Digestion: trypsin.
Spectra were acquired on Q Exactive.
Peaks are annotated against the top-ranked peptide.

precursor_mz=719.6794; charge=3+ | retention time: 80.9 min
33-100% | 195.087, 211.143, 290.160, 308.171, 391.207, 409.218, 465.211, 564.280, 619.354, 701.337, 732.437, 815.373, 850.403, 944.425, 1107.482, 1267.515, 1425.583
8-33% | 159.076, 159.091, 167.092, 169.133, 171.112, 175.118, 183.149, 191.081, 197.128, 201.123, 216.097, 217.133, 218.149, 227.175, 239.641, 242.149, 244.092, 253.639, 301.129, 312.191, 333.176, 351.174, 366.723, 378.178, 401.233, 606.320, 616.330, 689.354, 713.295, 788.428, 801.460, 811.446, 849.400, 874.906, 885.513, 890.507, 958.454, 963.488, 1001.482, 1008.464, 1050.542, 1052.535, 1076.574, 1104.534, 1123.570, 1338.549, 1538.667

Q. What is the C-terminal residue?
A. K = lysine.

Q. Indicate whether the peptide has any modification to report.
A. Yep: carbamidomethylation on C10 and carbamidomethylation on C17.

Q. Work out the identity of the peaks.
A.
- b2, 195.09
- b6, 619.35
- y4, 465.21
- b4, 409.22
- b4-H2O, 391.21
- y12, 1425.58
- b3-H2O, 290.16
- y9, 1107.48
- y10, 1267.52
- b3, 308.17
- b7, 732.44
- y6, 701.34
- y8, 944.43
- internal-PL, 211.14
- y7, 815.37
- y5, 564.28
- y15²⁺, 874.91
- internal-PL-CO, 183.15
- internal-EN-CO, 216.10
- y2, 218.15
- y11, 1338.55
- b8-H2O, 801.46
- y3, 378.18
- y12²⁺, 713.30
- b5²⁺, 253.64
- b8-H2O²⁺, 401.23
- b9, 890.51
- internal-LL, 227.18
- y13, 1538.67
- internal-GL, 171.11
- y18-H2O²⁺, 1001.48
- internal-EN, 244.09
- a2, 167.09
- b10, 1050.54
- y2-NH3, 201.12
- y6²⁺, 351.17
- b7²⁺, 366.72
- internal-LTP, 312.19
- internal-SA, 159.08

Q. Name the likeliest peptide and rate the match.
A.
* HGLTPLLSAC[Carbamidomethyl]YENHVSC[Carbamidomethyl]AK, probability 99%